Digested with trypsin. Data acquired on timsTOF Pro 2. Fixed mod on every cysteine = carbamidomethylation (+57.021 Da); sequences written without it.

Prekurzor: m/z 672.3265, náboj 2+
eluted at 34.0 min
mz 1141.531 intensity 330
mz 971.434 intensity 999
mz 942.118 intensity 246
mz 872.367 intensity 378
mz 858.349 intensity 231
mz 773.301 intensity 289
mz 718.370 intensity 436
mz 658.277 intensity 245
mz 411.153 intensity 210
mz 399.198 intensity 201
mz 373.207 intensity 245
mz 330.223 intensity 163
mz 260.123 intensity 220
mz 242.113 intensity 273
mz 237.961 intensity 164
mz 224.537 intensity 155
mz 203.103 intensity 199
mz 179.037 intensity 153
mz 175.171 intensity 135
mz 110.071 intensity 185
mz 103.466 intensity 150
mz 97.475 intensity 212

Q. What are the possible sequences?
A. {"TTGIVVDSGDGVSH": "99%"}

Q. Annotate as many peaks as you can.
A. 110.071 = immonium H, 203.103 = b2, 242.113 = b3-H2O, 260.123 = b3, 373.207 = b4, 399.198 = y4, 658.277 = y7, 773.301 = y8, 872.367 = y9, 971.434 = y10, 1141.531 = y12

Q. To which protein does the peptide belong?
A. Actin 1 isoform 1 (act1-1, Q867E9), residues 148 to 161 (other genes whose proteins hold it: 2).

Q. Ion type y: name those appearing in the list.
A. y4, y7, y8, y9, y10 and y12.

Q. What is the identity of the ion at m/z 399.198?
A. That peak, m/z 399.198, is y4: the last 4 residues (GVSH), charge 1+.